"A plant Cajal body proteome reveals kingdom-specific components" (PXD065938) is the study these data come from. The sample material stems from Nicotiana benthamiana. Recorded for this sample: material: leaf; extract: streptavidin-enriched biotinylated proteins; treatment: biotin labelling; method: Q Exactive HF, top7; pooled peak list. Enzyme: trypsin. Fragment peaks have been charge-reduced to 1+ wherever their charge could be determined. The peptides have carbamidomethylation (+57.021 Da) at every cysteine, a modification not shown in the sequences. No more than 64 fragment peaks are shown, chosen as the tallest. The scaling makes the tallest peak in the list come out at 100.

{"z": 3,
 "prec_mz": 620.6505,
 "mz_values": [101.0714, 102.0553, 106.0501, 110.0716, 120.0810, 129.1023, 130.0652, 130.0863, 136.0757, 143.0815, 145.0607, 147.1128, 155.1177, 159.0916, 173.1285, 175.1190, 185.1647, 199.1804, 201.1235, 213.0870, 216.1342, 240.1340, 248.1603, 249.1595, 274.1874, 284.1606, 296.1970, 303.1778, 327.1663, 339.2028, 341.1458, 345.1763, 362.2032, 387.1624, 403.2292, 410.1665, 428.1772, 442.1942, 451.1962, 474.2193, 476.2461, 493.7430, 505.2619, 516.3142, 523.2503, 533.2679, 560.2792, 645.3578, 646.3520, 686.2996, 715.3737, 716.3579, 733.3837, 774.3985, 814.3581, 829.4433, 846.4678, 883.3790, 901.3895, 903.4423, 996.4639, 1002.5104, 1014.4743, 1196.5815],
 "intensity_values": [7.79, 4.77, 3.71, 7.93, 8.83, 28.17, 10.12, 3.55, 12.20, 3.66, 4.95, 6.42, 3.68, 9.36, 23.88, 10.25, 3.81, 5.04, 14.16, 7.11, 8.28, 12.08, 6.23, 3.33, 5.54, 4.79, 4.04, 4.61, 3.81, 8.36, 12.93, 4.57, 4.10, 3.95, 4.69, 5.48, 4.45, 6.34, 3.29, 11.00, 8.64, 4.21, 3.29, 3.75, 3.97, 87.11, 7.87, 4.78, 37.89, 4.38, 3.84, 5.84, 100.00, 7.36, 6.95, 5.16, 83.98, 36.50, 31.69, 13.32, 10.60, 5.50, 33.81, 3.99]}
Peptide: SKEEPDQSIISLGNNTK
Confidence in the match: high, 99%
Formula: C77H130N22O31
Calculated mass: 1858.9272 Da
Intensity explained: 77%
Backbone bonds with an ion: 14 of 16
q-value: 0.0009
Precursor neutral mass: 1858.930 Da
Residues the ladder does not order: S1-K2, P5-D6
Explained peaks:
- 147.11: y1
- 248.16: y2
- 362.20: y3
- 476.25: y4
- 533.27: y5
- 646.35: y6
- 733.38: y7
- 846.47: y8
- 216.13: b2
- 345.18: b3
- 474.22: b4
- 686.30: b6
- 814.36: b7
- 901.39: b8
- 451.20: b8 2+
- 1014.47: b9
- 129.10: y1-H2O
- 130.09: y1-NH3
- 715.37: y7-H2O
- 716.36: y7-NH3
- 829.44: y8-NH3
- 327.17: b3-H2O
- 883.38: b8-H2O
- 442.19: b8-H2O 2+
- 996.46: b9-H2O
- 1196.58: b11-H2O
- 173.13: internal-SI-CO
- 201.12: internal-SI
- 213.09: internal-PD
- 341.15: internal-PDQ
- 387.16: internal-GNNT
- 428.18: internal-PDQS
- 101.07: imm(Q)
- 102.06: imm(E)